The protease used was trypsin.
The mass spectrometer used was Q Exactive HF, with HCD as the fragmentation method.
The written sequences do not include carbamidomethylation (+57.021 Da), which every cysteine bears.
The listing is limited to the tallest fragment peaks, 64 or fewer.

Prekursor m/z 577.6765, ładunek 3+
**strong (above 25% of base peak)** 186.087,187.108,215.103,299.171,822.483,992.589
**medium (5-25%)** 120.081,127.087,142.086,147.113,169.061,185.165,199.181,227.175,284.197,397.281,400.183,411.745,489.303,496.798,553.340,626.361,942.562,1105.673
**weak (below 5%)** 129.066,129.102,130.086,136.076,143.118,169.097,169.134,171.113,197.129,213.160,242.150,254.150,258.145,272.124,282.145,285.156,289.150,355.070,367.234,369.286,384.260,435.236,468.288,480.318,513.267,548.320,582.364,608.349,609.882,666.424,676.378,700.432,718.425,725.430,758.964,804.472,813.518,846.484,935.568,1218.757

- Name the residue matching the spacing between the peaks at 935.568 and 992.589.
  A difference of 57.021 is observed; it matches glycine (G), residue mass 57.021.

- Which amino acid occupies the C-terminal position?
  It is lysine (K).

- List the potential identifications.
  DVGQLILGLPVHTLQK
Match probability: 99%

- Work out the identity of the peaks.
  129.102 (y1-18); 130.086 (y1-17); 143.118 (internal LG-28); 147.113 (y1); 169.134 (internal PV-28); 171.113 (internal LG); 186.087 (internal GQ); 187.108 (a2); 197.129 (internal PV); 199.181 (internal LI-28); 215.103 (b2); 227.175 (internal LI); 242.150 (internal QL); 258.145 (y2-17); 272.124 (b3); 284.197 (internal ILG); 285.156 (internal VGQ); 299.171 (internal GQL); 367.234 (internal GLPV); 397.281 (internal LILG); 400.183 (b4); 411.745 (y7(2+)); 435.236 (internal PVHT); 468.288 (y8(2+)); 489.303 (y4); 496.798 (y9(2+)); 513.267 (b5); 548.320 (internal PVHTL); 553.340 (y10(2+)); 609.882 (y11(2+)); 666.424 (y12(2+)); 676.378 (internal PVHTLQ); 725.430 (y6); 758.964 (y14(2+)); 804.472 (y7-18); 822.483 (y7); 935.568 (y8); 992.589 (y9); 1218.757 (y11)

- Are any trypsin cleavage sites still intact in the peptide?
  The peptide contains none.